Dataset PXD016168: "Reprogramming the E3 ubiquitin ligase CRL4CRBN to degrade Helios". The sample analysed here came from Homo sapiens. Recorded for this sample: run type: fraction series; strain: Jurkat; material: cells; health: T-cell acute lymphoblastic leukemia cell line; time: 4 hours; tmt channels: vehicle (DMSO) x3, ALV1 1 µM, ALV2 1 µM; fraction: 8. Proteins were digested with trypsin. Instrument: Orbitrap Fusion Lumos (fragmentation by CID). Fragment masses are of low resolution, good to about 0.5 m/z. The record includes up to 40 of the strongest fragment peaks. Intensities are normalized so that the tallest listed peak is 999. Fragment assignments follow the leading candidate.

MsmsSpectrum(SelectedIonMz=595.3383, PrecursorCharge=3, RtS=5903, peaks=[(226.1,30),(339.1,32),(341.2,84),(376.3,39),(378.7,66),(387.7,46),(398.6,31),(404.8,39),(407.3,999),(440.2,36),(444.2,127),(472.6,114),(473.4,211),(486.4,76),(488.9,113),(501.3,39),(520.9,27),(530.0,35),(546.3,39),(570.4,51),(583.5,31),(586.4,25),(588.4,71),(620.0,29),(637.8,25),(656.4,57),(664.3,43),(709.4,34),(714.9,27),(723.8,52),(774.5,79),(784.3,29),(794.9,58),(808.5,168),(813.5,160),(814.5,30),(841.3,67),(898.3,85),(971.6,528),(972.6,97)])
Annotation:
  376.3 y1
  473.4 y2
  588.4 y3
  813.5 y5
  407.3 y5^2
  488.9 y6^2
  709.4 b5
  808.5 b6
  404.8 b6^2
  971.6 b7
  486.4 b7^2
  656.4 b10^2
  570.4 y3-18
  814.5 y5 iso1
  972.6 b7 iso1
Candidate: (tmt)-LGPPDVYPQDPK(tmt) [very strong]
Molecular formula: C77[13C]8H132N16[15N]2O23
Monoisotopic mass: 1782.9922 Da
Error: +0.5 ppm
Matched intensity: 68%
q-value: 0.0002
Stretches of unproven order: L1-D5, P8-Q9